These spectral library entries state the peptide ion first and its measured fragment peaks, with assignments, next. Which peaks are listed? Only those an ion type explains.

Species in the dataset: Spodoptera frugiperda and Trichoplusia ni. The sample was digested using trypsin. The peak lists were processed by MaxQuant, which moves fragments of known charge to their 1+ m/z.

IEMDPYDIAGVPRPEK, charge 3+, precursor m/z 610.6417
129.103	7	y1-H2O
130.086	4	y1-NH3
136.076	90	imm(Y)
147.113	6	y1
185.092	9	int DP-CO
197.129	5	int VP
213.087	6	int DP
215.139	84	a2
228.134	27	int AGV
233.128	34	int PY-CO
243.134	65	b2
247.075	7	int MD
254.162	13	int PR
261.123	16	int PY
279.097	13	int YD
373.209	9	y3
376.151	100	int DPY
392.181	6	int YDI
410.251	4	int GVPR
489.232	8	int PYDI
491.177	21	int DPYD
560.269	5	int PYDIA
586.254	4	b5
626.362	77	y5
782.452	69	y7
853.489	80	y8
864.343	8	b7
966.572	30	y9
1081.601	34	y10
1244.664	14	y11
1341.716	31	y12
Match probability: 0.99

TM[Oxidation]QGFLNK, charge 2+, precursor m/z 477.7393
120.081	27	imm(F)
129.102	100	y1-H2O
130.086	35	y1-NH3
147.113	48	y1
185.092	30	b2-CH4SO
231.080	8	b2-H2O
243.146	7	y2-H2O
244.129	24	y2-NH3
249.090	32	b2
261.156	70	y2
313.151	7	b3-CH4SO
318.181	6	int GFL
333.156	28	int QGF
374.240	25	y3
434.168	6	b4
521.309	10	y4
578.331	34	y5
689.363	43	y6-NH3
706.389	18	y6
789.426	9	y7-CH4SO
853.425	6	y7
Match probability: 0.99

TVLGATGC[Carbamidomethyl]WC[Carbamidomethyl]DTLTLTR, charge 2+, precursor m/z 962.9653
133.043	12	imm(C(cam))
171.113	18	int LG
173.093	9	int AT
173.128	100	a2
175.119	36	y1
197.128	16	int TL-H2O
201.123	74	b2
212.103	10	int GAT-H2O
215.138	8	int TL
230.113	12	int GAT
242.150	14	int LGA
276.166	14	y2
296.196	13	b3-H2O
353.218	8	b4-H2O
371.227	11	b4
389.251	11	y3
490.299	17	y4
603.381	7	y5
704.429	33	y6
819.455	21	y7
979.485	40	y8
1165.561	39	y9
1325.595	21	y10
1382.616	58	y11
1483.663	38	y12
1611.725	27	y14
Match probability: 0.99

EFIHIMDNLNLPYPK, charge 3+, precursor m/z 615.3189
110.072	28	imm(H)
120.081	68	imm(F)
129.103	28	y1-H2O
130.087	17	y1-NH3
136.076	17	imm(Y)
147.113	30	y1
200.139	15	int NL-CO
223.155	7	int IH-CO
226.155	17	y2-H2O
228.134	11	int NL
233.129	16	int PY-CO
244.166	100	y2
249.123	7	a2
251.150	12	int IH
261.124	9	int PY
407.229	10	y3
504.283	39	y4
509.252	32	b4-H2O
527.261	13	b4
622.336	22	b5-H2O
640.344	10	b5
714.378	9	y6-NH3
731.411	17	y6
753.375	13	b6-H2O
844.498	11	y7
868.400	10	b7-H2O
982.444	10	b8-H2O
1000.453	18	b8
Match probability: 0.99

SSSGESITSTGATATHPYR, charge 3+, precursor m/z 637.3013
110.072	43	imm(H)
129.066	35	int GA
136.076	52	imm(Y)
145.061	25	int SG
145.097	14	int AT-CO
147.077	56	a2
155.082	16	int AT-H2O
157.061	30	b2-H2O
158.092	17	y1-NH3
171.077	15	int TS-H2O
173.092	15	int AT
173.129	49	int SI-CO
175.072	40	b2
175.119	79	y1
187.071	23	int GE
189.087	14	int TS
201.123	26	int SI
235.120	14	int HP
244.093	24	b3-H2O
256.093	30	int SGE-H2O
274.103	43	int SGE
301.115	16	b4-H2O
361.135	15	int SSGE
435.236	100	y3
572.293	48	y4
673.342	42	y5
744.378	44	y6
845.426	59	y7
916.463	32	y8
973.486	74	y9
1056.518	28	y10-H2O
1074.533	67	y10
1161.566	77	y11
1244.602	16	y12-H2O
1262.613	93	y12
Match probability: 0.99

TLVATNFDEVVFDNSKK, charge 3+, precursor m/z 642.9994
120.081	14	imm(F)
129.102	16	y1-H2O
130.086	7	y1-NH3
147.113	13	y1
187.144	87	a2
197.128	4	b2-H2O
215.139	100	b2
314.207	3	b3
344.146	2	int DEV
377.146	2	int NFD
476.283	4	y4
591.309	3	y5
738.377	9	y6
837.446	9	y7
936.513	4	y8
1065.556	3	y9
1171.589	8	b11-H2O
1180.583	5	y10
1327.653	4	y11
Match probability: 0.99